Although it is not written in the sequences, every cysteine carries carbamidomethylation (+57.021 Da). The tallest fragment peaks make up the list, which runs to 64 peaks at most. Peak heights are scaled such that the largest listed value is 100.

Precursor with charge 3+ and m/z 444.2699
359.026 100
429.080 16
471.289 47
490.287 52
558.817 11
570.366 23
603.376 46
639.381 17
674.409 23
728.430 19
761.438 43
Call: KLSAAVSAILETK
Conf.: 0.90
Mods: none
Chemical formula: C59H107N15O19
Theoretical neutral mass: 1329.7868 Da
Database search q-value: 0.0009
Order not fixed by the main ion series: K1-A5, L10-K13
Ions assigned:
359.026 100 none
429.080 16 none
471.289 47 b5+
490.287 52 y4+
558.817 11 none
570.366 23 b6+
603.376 46 y5+
639.381 17 b7-H2O+
674.409 23 y6+
728.430 19 b8+
761.438 43 y7+

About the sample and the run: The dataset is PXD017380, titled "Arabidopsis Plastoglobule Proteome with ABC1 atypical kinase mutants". Species of origin: Arabidopsis thaliana. Recorded for this sample: strain: Col-0; time: 2.5 weeks growth; medium: soil, 16 hour photoperiod. The proteins underwent trypsin digestion. Run on Q Exactive.